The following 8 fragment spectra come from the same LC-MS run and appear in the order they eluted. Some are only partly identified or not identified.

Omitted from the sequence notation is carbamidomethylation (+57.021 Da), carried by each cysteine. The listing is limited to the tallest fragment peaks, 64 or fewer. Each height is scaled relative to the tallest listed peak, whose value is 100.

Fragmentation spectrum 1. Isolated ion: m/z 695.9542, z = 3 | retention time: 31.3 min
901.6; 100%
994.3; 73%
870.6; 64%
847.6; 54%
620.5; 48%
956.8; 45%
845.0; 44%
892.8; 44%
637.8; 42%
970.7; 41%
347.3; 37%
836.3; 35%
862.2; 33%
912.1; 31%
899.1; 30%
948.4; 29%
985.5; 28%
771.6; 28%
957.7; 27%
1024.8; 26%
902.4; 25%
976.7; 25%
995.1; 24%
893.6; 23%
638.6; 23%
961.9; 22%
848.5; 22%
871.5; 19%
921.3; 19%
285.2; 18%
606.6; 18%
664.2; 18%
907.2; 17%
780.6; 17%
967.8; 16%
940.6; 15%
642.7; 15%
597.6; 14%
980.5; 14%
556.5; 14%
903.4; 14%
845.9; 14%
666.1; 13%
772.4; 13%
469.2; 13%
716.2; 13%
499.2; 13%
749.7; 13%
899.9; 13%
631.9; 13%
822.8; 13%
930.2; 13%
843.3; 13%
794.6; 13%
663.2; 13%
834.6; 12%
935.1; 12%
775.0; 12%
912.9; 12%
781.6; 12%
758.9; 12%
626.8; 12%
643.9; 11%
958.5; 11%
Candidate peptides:
1. VGQLEEQCQEPCQDTVK + a calcium ion in place of two protons (+37.947 Da) (site open)	0.90
Explained peaks:
ion	m/z
b3	285.2
y3	347.3
b10(2+)	620.5
y12(2+)	780.6
y13(2+)	845.0
y7	847.6
y7 13C	848.5
b14(2+)	870.6
y14(2+)	901.6
b15-H2O(2+)	912.1
b15(2+)	921.3
b16(2+)	970.7
y8	976.7
y16(2+)	994.3

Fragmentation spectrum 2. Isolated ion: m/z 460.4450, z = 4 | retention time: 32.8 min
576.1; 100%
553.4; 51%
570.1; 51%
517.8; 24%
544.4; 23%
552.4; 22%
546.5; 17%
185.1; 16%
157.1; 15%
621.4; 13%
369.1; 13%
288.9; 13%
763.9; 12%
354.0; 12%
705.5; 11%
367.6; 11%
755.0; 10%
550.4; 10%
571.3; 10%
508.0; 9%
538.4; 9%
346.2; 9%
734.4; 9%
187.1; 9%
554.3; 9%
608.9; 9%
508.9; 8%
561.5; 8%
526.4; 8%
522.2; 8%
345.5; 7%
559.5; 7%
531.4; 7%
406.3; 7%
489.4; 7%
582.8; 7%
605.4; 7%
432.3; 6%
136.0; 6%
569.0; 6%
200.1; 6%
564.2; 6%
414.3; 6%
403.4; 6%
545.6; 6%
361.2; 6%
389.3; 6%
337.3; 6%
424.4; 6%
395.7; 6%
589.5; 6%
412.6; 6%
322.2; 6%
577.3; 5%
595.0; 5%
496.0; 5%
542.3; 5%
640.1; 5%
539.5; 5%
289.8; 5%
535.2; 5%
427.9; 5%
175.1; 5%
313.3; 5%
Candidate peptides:
1. LAKEYEATLEDCCAK with a calcium ion in place of two protons (+37.947 Da); the site is not settled	0.90
Explained peaks:
ion	m/z
immonium Y	136.0
b3(2+) or a2	157.1
b2	185.1
b3	313.3
y5(2+)	346.2
y3-NH3	361.2
b7(2+)	403.4
y8(2+)	517.8
y4	538.4
y9-H2O(2+)	544.4
y13(3+)	552.4
y9(2+)	553.4
y14-H2O(3+)	570.1
y14(3+)	576.1
b5	605.4
b6	734.4
y12-H2O(2+)	755.0
y12(2+)	763.9

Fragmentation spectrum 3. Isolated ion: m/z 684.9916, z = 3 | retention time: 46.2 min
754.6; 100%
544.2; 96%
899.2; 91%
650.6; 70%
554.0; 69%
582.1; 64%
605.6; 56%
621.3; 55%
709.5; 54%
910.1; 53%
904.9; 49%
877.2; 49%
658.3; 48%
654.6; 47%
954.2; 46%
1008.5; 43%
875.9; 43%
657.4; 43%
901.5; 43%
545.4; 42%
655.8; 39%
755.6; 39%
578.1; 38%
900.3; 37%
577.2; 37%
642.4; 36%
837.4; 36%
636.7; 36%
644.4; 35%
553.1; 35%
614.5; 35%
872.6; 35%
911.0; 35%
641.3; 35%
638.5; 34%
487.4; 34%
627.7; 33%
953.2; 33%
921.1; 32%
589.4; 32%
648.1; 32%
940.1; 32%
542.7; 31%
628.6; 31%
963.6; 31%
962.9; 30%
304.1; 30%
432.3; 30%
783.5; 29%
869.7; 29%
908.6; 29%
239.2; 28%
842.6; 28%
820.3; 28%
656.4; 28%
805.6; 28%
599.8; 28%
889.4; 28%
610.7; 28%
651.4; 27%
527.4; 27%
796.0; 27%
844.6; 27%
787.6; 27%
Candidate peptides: no reliable match

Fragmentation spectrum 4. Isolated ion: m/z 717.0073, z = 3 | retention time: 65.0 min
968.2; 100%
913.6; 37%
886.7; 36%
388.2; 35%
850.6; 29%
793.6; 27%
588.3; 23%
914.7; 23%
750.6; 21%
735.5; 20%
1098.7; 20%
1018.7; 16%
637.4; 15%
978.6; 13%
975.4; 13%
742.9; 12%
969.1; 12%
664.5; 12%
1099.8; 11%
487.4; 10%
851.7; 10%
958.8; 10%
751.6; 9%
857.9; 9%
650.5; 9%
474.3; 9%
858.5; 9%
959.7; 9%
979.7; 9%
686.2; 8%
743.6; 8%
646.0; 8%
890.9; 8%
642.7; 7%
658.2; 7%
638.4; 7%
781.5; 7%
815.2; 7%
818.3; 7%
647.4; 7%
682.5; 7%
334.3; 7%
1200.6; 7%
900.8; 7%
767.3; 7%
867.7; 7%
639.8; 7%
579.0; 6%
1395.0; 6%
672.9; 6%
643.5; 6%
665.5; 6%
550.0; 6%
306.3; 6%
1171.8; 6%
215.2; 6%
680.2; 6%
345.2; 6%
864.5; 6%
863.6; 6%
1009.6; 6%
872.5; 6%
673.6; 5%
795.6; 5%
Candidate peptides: not identified

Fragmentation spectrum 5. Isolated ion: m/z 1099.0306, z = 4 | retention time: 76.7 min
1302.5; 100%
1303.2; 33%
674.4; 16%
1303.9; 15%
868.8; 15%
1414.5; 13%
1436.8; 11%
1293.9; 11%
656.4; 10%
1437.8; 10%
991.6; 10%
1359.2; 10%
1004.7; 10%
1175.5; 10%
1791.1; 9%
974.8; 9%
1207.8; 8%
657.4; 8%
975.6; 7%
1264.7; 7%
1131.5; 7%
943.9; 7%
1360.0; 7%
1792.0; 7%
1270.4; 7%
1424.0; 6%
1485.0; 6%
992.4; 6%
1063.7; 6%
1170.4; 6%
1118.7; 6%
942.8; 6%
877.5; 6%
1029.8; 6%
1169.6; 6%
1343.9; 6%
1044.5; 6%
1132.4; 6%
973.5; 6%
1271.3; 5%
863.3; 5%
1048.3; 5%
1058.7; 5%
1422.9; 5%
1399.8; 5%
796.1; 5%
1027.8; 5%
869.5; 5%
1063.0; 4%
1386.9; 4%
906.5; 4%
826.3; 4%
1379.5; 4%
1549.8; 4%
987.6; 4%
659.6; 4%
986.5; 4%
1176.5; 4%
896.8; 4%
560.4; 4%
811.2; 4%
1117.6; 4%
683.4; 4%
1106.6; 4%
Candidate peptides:
1. TPFITNPGYDTGNGIQLPGTSGQQPSLGQQ[+0.9840]M[+15.9949]IFEEHGFRR	0.15
2. TPFITNPGYDTGNGIQLPGTSGQQPSLGQ[+0.9840]QM[+15.9949]IFEEHGFRR	0.15
Explained peaks (best match):
ion	m/z
b5	560.4
b6-H2O	656.4
b6	674.4
b9-H2O	973.5
b9-NH3 or y16(2+)	974.8
b9	991.6
b9 13C	992.4
b10	1106.6
y20(2+)	1175.5
b11	1207.8
b12	1264.7
y23-H2O(2+)	1293.9
y23(2+)	1302.5
y24(2+)	1359.2
y25-H2O(2+)	1414.5

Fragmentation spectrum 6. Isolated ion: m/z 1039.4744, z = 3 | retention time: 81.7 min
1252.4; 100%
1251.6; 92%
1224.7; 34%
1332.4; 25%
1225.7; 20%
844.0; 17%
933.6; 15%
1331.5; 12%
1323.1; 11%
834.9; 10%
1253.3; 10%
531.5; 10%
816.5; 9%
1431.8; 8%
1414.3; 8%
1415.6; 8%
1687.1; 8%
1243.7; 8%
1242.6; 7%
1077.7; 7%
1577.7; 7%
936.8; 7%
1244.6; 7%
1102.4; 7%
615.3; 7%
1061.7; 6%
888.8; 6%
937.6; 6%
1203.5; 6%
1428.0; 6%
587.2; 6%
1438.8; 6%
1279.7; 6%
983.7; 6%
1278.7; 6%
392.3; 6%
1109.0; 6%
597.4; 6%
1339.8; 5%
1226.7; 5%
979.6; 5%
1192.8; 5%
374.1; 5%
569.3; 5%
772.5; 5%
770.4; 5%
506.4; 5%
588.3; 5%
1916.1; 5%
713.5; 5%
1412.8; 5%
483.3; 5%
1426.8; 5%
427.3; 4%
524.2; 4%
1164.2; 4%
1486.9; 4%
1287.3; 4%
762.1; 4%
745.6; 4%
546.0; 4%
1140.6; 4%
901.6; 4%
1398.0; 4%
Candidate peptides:
1. FGSYCPTTCGIADFLSN[+0.9840]YQTSVDKDLR	0.90
2. FGSYCPTTCGIADFLSNYQ[+0.9840]TSVDKDLR	0.05
Precursor error: +3.5 ppm; Matched intensity: 48%; Protein's organism: Ovis aries
Explained peaks (best match):
ion	m/z
a4	427.3
y4	531.5
b5-H2O	597.4
b5	615.3
y6	745.6
y13(2+)	770.4
y22(3+) or y14-H2O(2+)	834.9
y14(2+)	844.0
y15(2+)	901.6
y8	933.6
y9	1061.7
y19(2+)	1102.4
y10	1224.7
y10 13C	1225.7
y22-H2O(2+)	1242.6
b11	1244.6
y22(2+)	1251.6
y23-H2O(2+) or y23-NH3(2+)	1323.1
y23(2+)	1331.5
y11	1339.8
b25(2+)	1415.6
y12	1426.8
b14	1577.7
y14	1687.1

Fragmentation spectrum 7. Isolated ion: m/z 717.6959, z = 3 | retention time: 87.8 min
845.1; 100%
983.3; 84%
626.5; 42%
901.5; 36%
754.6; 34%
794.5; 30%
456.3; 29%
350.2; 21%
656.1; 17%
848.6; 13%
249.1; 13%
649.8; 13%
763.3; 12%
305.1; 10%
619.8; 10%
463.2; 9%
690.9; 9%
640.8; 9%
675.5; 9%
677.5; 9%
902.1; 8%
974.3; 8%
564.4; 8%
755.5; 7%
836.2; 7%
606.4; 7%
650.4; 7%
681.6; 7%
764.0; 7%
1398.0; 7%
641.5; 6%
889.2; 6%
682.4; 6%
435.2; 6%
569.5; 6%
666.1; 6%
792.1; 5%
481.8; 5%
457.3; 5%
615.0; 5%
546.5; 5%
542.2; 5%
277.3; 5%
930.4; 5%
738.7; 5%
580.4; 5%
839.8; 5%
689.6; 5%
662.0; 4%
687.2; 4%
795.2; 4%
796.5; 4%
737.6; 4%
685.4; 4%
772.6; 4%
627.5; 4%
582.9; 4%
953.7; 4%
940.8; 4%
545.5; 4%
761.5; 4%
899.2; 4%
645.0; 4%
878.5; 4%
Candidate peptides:
1. SVYITFSDFESVQGLPALR with a sodium ion in place of a proton (+21.982 Da) (unlocalised)	0.90
Explained peaks:
ion	m/z
b3	350.2
y4	456.3
y4 13C	457.3
b4	463.2
y10(2+)	546.5
b5	564.4
y5	569.5
b10(2+)	606.4
y11(2+)	619.8
y6	626.5
y6 13C	627.5
b11-H2O(2+)	640.8
b11(2+)	649.8
y12(2+)	677.5
y7	754.6
y7 13C	755.5
b13(2+)	763.3
b14(2+)	792.1
y14(2+)	794.5
y15(2+)	845.1
b15(2+)	848.6
y16(2+)	901.5
y17-H2O(2+)	974.3
y17(2+)	983.3

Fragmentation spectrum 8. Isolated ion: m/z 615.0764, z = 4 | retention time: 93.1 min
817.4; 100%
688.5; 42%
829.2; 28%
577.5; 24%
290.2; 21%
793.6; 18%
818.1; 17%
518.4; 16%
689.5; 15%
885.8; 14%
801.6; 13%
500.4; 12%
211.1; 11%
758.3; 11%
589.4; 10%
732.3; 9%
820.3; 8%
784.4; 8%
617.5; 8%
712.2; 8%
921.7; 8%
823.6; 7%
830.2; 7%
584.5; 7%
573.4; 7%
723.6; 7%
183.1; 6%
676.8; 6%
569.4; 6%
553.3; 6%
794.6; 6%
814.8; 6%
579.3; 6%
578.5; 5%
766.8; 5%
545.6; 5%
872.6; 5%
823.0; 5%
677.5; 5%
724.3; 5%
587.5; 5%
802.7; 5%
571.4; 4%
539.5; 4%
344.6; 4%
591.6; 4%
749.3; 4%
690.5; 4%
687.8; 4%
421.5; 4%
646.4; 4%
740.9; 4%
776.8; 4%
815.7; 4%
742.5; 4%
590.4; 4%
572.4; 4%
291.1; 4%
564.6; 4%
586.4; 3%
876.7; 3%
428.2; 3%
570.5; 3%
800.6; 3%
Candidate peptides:
1. RPYTVAIAAYALALLGKLEDDR with a calcium ion in place of two protons (+37.947 Da); the site is not settled	0.90
Explained peaks:
ion	m/z
y2	290.2
b4-H2O	500.4
b4	518.4
b11(2+)	589.4
b5	617.5
b6	688.5
b6 13C	689.5
y13(2+)	758.3
y14(2+)	793.6
b7	801.6
b7 13C	802.7
y15-H2O(2+)	820.3
y15(2+)	829.2
b8	872.6
y16(2+)	885.8

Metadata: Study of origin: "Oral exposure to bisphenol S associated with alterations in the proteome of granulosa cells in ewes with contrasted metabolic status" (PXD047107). The sample was taken from Ovis aries. Sample conditions: strain: Ile-de-France; material: granulosa cells from preovulatory follicles; fraction: gel band 1. Digest: trypsin. Spectrometer: LTQ Orbitrap Velos. MS2 resolution: low (0.5 m/z tolerance).